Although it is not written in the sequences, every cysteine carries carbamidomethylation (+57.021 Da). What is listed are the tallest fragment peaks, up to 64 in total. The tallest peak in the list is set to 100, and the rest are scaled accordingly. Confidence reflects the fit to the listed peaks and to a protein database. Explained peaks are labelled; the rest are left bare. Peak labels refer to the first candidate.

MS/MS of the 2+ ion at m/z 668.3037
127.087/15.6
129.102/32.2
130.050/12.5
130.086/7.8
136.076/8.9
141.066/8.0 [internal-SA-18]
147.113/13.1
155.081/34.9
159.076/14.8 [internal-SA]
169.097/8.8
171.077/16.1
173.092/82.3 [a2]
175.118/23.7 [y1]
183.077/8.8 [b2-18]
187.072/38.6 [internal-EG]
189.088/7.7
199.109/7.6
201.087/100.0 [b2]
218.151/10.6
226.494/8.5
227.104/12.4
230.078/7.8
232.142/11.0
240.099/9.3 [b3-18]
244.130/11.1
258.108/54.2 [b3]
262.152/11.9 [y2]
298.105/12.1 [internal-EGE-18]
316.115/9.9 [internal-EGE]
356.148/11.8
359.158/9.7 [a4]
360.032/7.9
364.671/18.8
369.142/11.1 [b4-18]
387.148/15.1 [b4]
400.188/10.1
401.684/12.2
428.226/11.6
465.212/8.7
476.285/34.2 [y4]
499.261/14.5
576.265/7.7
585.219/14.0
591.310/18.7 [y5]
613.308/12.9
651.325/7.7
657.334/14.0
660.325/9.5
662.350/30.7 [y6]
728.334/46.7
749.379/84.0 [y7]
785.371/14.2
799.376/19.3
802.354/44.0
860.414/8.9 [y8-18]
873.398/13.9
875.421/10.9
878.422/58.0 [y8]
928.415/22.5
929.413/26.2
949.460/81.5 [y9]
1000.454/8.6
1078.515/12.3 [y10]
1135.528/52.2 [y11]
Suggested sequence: AEGEAESADTISR, probability 0.99
Elemental formula: C52H86N16O25 | Theoretical neutral mass: 1334.5950 Da | Explained intensity: 57% | Backbone bonds with an ion: 10 of 12 | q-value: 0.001 | Neutral mass: 1334.593 Da

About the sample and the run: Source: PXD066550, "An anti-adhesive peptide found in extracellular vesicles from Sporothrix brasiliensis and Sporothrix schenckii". Derived from Sporothrix sp. Protein cleavage by trypsin. These are HCD spectra acquired on Orbitrap Exploris 480.